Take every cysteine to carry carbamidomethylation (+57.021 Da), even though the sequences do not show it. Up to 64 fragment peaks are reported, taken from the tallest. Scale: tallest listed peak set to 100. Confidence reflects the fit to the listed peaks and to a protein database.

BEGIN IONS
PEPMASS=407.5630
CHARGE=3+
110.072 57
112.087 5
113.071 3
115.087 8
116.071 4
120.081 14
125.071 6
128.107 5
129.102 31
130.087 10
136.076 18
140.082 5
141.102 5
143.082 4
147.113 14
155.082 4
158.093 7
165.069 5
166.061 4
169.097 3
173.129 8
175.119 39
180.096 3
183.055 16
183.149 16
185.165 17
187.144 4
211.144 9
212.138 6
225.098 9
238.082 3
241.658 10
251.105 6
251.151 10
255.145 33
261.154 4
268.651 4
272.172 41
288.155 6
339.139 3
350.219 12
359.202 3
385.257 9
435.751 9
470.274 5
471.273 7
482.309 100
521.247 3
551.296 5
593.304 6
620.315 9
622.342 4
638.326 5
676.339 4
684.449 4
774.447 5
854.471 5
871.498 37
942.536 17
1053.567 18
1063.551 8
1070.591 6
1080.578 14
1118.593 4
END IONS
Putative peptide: VIHSNSTPLPR - confident
Mods: none | Formula: C53H89N17O16 | Mass error: -0.1 ppm | Matched intensity: 52% | Measured neutral mass: 1219.667 Da | Residues the ladder does not order: V1-H3, S4-N5
Assigned peaks: 110.072 [immonium H] | 112.087 [immonium R-NH3] | 158.093 [y1-NH3] | 175.119 [y1] | 183.149 [internal PL-CO] | 185.165 [a2] | 211.144 [internal PL] | 225.098 [internal HS] | 241.658 [y4 2+] | 251.151 [internal IH] | 255.145 [y2-NH3] | 272.172 [y2] | 339.139 [internal HSN] | 350.219 [b3] | 385.257 [y3] | 482.309 [y4] | 551.296 [b5] | 620.315 [b6-H2O] | 638.326 [b6]

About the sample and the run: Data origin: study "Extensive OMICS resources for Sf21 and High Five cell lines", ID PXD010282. Species listed for the study: Spodoptera frugiperda and Trichoplusia ni. Experimental condition: strain: Sf21; material: cells; extract: tryptic peptides, high pH reversed-phase prefractionated; method: MaxQuant Andromeda peak list, HCD FTMS. enzyme=trypsin. The software merged each recognised isotope cluster into one peak at charge 1.